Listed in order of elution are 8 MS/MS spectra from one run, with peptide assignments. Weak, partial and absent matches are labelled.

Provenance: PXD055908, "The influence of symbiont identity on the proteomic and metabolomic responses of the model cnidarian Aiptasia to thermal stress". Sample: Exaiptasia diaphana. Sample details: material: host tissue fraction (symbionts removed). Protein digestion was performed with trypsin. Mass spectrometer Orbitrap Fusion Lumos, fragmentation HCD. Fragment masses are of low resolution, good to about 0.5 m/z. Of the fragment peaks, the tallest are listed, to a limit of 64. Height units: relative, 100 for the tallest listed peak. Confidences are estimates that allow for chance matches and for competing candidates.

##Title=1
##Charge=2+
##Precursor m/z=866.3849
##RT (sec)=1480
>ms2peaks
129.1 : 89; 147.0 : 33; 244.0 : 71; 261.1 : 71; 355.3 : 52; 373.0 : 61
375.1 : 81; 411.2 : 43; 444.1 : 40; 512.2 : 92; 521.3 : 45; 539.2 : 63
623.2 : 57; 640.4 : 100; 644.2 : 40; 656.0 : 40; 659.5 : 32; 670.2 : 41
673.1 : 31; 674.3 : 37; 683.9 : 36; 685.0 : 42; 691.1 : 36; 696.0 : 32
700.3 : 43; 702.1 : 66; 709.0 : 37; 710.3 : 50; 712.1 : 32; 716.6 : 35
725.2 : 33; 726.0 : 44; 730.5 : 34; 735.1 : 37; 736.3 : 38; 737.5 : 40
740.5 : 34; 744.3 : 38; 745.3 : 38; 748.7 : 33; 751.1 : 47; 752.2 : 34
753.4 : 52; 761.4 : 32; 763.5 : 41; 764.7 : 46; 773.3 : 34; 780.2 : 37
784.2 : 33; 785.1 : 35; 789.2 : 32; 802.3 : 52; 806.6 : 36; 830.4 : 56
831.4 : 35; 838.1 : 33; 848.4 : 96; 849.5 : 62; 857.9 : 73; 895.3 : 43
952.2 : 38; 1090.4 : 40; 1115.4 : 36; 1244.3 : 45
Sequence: [Carbamidomethyl]-ADEAQQHYDEINNK 0.25; ADEAQQHYDE[Carbamidomethyl]INNK 0.25; AD[Carbamidomethyl]EAQQHYDEINNK 0.10; ADE[Carbamidomethyl]AQQHYDEINNK 0.10
The fragments leave the site open.
Fragment ions, taking the likeliest candidate:
| m/z | ion |
|---|---|
| 129.1 | b1 |
| 147.0 | y1 |
| 244.0 | b2 |
| 261.1 | y2 |
| 373.0 | b3 |
| 375.1 | y3 |
| 444.1 | b4 |
| 700.3 | b6 |
| 802.3 | y13++ |
| 895.3 | y7 |
| 1115.4 | b9 |
| 1244.3 | b10 |

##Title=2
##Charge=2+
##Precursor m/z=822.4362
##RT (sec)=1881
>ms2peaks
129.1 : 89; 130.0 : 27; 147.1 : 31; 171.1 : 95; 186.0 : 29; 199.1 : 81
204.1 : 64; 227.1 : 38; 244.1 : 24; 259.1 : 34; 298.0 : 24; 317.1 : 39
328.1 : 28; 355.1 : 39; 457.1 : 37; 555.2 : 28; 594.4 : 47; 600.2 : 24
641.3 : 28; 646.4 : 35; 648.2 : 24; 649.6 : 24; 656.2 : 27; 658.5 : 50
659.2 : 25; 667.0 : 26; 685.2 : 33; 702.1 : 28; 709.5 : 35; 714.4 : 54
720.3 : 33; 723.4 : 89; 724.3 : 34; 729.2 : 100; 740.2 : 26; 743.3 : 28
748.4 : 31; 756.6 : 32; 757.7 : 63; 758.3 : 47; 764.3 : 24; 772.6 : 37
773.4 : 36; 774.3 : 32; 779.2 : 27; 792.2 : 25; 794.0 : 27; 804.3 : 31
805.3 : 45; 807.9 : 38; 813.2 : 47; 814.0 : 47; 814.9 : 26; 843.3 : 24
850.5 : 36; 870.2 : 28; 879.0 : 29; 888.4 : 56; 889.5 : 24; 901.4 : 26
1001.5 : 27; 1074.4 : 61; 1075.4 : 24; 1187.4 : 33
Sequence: VVEELE[Carbamidomethyl]NKNSQLGK 0.75
Fragment ions:
| m/z | ion |
|---|---|
| 129.1 | y1-H2O |
| 147.1 | y1 |
| 171.1 | a2 |
| 186.0 | y2-H2O |
| 199.1 | b2 |
| 204.1 | y2 |
| 317.1 | y3 |
| 328.1 | b3 |
| 457.1 | b4 |
| 594.4 | y10++ |
| 600.2 | b10++ |
| 646.4 | y6 |
| 723.4 | y12++ |
| 774.3 | y7 |
| 813.2 | parent-H2O++ |
| 870.2 | b7 |
| 888.4 | y8 |
| 889.5 | y8 iso1 |
| 1074.4 | y9 |
| 1075.4 | y9 iso1 |
| 1187.4 | y10 |

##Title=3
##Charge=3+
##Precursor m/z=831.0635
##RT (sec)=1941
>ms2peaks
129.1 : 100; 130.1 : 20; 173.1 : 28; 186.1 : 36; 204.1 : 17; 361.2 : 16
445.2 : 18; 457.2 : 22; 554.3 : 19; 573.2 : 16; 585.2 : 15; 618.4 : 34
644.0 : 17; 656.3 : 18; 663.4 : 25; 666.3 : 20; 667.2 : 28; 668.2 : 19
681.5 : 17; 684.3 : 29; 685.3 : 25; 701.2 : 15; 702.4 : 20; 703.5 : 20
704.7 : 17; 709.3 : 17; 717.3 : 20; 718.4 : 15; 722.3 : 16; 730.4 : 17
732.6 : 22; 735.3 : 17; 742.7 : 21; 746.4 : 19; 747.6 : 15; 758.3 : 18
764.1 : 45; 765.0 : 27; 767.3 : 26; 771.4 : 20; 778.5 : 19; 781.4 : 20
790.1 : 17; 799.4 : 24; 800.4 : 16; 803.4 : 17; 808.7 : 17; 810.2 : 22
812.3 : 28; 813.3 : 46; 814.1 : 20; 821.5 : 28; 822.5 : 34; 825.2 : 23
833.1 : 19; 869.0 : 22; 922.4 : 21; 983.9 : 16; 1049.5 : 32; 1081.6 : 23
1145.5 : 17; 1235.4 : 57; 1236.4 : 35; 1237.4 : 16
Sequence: SIKDM[Oxidation]YSASAGKPSESGDTNSITK via the M+1 peak 0.90
Elemental formula: C102H168N28O42S
Fragment ions:
| m/z | ion |
|---|---|
| 129.1 | y1-H2O |
| 173.1 | a2 |
| 361.2 | y3 |
| 573.2 | b5-H2O |
| 618.4 | y12++ |
| 663.4 | y6 |
| 746.4 | y15++ |
| 764.1 | y22+++ |
| 778.5 | y7 |
| 790.1 | y16++ |
| 869.0 | y18++ |
| 922.4 | y9 |
| 1081.6 | y21++ |
| 1145.5 | y22++ |
| 1235.4 | y12 |
| 1236.4 | y12 iso1 |

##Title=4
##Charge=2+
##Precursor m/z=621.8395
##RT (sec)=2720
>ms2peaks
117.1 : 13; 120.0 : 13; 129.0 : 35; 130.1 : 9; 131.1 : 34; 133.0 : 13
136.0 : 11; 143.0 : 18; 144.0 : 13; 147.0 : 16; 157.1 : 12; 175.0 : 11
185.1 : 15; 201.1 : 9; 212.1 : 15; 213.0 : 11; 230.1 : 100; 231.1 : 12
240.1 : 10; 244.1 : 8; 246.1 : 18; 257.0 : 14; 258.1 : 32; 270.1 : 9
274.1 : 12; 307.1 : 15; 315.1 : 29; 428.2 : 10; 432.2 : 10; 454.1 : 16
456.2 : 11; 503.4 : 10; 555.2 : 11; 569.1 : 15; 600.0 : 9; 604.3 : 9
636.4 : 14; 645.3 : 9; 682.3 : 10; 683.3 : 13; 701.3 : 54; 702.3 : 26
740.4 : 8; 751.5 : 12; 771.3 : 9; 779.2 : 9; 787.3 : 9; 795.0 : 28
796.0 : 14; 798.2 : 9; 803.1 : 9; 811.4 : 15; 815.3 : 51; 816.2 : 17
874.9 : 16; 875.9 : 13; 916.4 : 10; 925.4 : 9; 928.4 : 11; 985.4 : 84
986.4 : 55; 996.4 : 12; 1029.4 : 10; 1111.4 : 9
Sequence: [Carbamidomethyl]-SLGLNPTAGEVK 0.70
Fragment ions:
| m/z | ion |
|---|---|
| 129.0 | y1-H2O |
| 147.0 | y1 |
| 230.1 | a2 |
| 240.1 | b2-H2O |
| 246.1 | y2 |
| 258.1 | b2 |
| 315.1 | b3 |
| 428.2 | b4 |
| 432.2 | y4 |
| 604.3 | y6 |
| 683.3 | y7-H2O |
| 701.3 | y7 |
| 702.3 | y7 iso1 |
| 740.4 | b7 |
| 811.4 | b8 |
| 815.3 | y8 |
| 816.2 | y8 iso1 |
| 928.4 | y9 |
| 985.4 | y10 |
| 986.4 | y10 iso1 |

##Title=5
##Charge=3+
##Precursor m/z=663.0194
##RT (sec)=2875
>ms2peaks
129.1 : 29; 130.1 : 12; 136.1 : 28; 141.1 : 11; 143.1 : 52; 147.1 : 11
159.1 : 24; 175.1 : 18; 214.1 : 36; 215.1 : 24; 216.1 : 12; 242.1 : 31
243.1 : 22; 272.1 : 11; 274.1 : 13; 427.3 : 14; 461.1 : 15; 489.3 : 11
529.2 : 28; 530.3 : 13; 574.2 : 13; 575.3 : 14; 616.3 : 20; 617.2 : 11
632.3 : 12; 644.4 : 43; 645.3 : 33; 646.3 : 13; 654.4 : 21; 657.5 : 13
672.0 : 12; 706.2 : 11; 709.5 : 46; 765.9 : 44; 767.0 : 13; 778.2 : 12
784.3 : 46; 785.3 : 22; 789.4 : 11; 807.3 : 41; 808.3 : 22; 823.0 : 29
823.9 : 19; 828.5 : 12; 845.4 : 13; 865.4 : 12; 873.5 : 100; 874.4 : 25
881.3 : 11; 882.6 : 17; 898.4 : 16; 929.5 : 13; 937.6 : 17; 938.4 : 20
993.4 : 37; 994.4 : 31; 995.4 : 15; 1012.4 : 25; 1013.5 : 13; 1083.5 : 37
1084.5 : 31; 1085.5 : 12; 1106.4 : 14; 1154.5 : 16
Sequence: KKPNE[Carbamidomethyl]QVLWYDGVTPR 0.60; KK[Carbamidomethyl]PNEQVLWYDGVTPR 0.10
The fragments leave the site open.
Fragment ions, taking the likeliest candidate:
| m/z | ion |
|---|---|
| 129.1 | b2++ |
| 136.1 | immonium Y |
| 159.1 | immonium W |
| 175.1 | y1 |
| 272.1 | y2 |
| 529.2 | y5 |
| 644.4 | y6 |
| 654.4 | b5 |
| 807.3 | y7 |
| 808.3 | y7 iso1 |
| 881.3 | b7 |
| 993.4 | y8 |
| 1106.4 | y9 |

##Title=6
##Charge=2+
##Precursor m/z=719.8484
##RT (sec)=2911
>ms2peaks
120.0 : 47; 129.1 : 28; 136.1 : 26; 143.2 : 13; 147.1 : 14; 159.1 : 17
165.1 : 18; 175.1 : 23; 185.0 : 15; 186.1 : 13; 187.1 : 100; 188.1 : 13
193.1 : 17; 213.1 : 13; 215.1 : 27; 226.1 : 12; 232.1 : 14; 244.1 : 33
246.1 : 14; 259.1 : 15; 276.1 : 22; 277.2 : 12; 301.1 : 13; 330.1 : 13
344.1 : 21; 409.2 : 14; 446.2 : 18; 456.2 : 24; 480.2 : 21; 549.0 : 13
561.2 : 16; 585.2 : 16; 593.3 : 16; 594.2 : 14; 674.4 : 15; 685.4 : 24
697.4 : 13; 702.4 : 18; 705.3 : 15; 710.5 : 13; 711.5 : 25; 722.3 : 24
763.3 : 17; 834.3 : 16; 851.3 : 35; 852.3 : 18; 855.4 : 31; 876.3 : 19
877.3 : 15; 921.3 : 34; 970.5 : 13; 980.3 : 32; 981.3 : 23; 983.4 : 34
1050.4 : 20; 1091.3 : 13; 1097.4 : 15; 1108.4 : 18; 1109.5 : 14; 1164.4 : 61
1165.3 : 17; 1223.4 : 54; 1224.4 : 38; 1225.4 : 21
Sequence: TIDQEEELAYAR via the M+1 peak 0.99
Elemental formula: C61H96N16O24
Fragment ions:
| m/z | ion |
|---|---|
| 136.1 | immonium Y |
| 175.1 | y1 |
| 187.1 | a2 |
| 215.1 | b2 |
| 246.1 | y2 |
| 330.1 | b3 |
| 409.2 | y3 |
| 480.2 | y4 |
| 593.3 | y5 |
| 705.3 | y6-NH3 |
| 710.5 | parent-H2O++ |
| 722.3 | y6 |
| 834.3 | y7-NH3 |
| 851.3 | y7 |
| 852.3 | y7 iso1 |
| 980.3 | y8 |
| 981.3 | y8 iso1 |
| 1091.3 | y9-NH3 |
| 1108.4 | y9 |
| 1109.5 | y9 iso1 |
| 1223.4 | y10 |
| 1224.4 | y10 iso1 |

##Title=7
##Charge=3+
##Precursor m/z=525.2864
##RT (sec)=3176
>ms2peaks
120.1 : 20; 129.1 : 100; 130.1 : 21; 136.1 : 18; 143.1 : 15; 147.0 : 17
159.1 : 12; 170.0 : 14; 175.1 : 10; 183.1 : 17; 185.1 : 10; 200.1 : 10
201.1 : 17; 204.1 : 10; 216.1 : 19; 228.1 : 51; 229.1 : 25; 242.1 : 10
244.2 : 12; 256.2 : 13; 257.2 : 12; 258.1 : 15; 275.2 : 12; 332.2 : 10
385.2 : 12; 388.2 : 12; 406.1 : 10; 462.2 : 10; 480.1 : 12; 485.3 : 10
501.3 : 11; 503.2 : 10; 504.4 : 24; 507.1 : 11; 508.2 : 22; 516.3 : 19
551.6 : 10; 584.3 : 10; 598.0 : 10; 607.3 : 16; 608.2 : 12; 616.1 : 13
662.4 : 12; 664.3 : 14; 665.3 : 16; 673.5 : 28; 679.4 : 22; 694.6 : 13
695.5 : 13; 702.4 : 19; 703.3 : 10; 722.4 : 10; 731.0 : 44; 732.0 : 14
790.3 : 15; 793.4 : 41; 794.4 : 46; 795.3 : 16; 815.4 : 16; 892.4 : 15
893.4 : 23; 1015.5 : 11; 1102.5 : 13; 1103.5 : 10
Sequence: IDDQSSLIE[Carbamidomethyl]QLKK 0.75
Fragment ions:
| m/z | ion |
|---|---|
| 129.1 | y1-H2O |
| 147.0 | y1 |
| 201.1 | a2 |
| 258.1 | y2-NH3 |
| 275.2 | y2 |
| 388.2 | y3 |
| 508.2 | y8++ |
| 516.3 | y4 |
| 616.1 | y10++ |
| 673.5 | y11++ |
| 702.4 | y5 |
| 703.3 | y5 iso1 |
| 731.0 | y12++ |
| 815.4 | y6 |
| 1015.5 | y8 |
| 1102.5 | y9 |
| 1103.5 | y9 iso1 |

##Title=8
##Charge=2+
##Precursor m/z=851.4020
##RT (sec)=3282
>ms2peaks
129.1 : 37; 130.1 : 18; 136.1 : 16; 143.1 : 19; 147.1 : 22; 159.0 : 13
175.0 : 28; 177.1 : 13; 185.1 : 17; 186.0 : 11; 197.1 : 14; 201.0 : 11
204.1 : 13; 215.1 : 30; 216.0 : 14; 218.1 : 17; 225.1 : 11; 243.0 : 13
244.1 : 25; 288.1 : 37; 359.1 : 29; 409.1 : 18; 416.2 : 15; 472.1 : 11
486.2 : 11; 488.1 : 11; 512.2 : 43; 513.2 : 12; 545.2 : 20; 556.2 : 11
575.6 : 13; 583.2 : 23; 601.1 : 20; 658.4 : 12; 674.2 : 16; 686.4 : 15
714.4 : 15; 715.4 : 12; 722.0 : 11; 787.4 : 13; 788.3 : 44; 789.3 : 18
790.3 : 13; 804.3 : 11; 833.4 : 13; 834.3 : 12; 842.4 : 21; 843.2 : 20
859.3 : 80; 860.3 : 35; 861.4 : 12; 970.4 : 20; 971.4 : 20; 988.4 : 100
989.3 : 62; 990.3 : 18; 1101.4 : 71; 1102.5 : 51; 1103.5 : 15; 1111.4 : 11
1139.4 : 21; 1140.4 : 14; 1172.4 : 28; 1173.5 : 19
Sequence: ELD[Carbamidomethyl]DALEANEELQR 0.35; ELDD[Carbamidomethyl]ALEANEELQR 0.35
The fragments leave the site open.
Fragment ions, taking the likeliest candidate:
| m/z | ion |
|---|---|
| 175.0 | y1 |
| 215.1 | a2 |
| 225.1 | b2-H2O |
| 243.0 | b2 |
| 416.2 | y3 |
| 512.2 | b4-H2O |
| 513.2 | b4-H2O iso1 |
| 545.2 | y4 |
| 583.2 | b5-H2O |
| 601.1 | b5 |
| 674.2 | y5 |
| 714.4 | b6 |
| 788.3 | y6 |
| 789.3 | y6 iso1 |
| 842.4 | parent-H2O++ |
| 859.3 | y7 |
| 860.3 | y7 iso1 |
| 970.4 | y8-H2O |
| 988.4 | y8 |
| 989.3 | y8 iso1 |
| 1101.4 | y9 |
| 1102.5 | y9 iso1 |
| 1139.4 | b10-H2O |
| 1172.4 | y10 |
| 1173.5 | y10 iso1 |